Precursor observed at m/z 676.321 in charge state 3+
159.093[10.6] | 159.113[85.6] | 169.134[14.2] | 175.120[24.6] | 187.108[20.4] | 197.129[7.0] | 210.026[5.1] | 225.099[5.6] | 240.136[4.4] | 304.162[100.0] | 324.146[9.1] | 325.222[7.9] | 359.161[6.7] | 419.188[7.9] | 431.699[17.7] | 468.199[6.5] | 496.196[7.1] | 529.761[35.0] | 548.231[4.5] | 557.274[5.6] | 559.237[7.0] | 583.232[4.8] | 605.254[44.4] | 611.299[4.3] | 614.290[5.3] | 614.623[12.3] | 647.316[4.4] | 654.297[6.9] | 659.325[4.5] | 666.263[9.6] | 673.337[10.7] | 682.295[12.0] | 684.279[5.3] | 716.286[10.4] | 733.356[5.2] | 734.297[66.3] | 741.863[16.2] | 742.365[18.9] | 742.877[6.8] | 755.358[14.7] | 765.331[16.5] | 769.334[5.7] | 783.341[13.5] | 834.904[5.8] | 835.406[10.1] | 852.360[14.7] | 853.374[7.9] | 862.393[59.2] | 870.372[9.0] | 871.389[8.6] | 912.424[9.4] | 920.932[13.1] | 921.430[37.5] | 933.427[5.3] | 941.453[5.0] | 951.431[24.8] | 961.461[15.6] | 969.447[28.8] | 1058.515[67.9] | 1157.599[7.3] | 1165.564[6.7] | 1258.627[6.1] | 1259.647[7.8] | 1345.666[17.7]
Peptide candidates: {"SVGDWHSTVPVKEGEDER": "99%"}
Chemical formula: C86H131N25O32; Matched intensity: 82%; Bond coverage: 16 of 17; Observed mass: 2025.941 Da; Order not shown by the fragments: G3-D4
Fragment matches:
mz,ion
304.16,y2
159.11,a2
1058.52,y9
734.30,y6
862.39,y7
605.25,y5
529.76,y9²⁺
969.45,b9
951.43,b9-H2O
175.12,y1
187.11,b2
742.37,y13²⁺ isotope
1345.67,y12
431.70,y7²⁺
741.86,y13²⁺
961.46,y8
852.36,b8-H2O
169.13,int. VP-CO
920.93,y16²⁺
682.30,b6
673.34,y12²⁺
159.09,W immonium
716.29,y6-H2O
835.41,y14²⁺ isotope
912.42,y16-NH3²⁺
324.15,int. WH
870.37,b8
325.22,int. PVK
419.19,y3
496.20,int. GDWH
197.13,int. VP
654.30,a6
359.16,b4
1165.56,b11
1258.63,y11
834.90,y14²⁺
769.33,b7
225.10,int. HS
614.29,y16³⁺
733.36,y13-NH3²⁺
941.45,a9
548.23,y4
647.32,y17³⁺

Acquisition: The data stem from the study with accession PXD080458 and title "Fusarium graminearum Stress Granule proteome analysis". Sample: Fusarium graminearum. Conditions of this sample: extract: stress granule-enriched fraction. The proteins had been digested by trypsin. Instrument for these spectra: Q Exactive.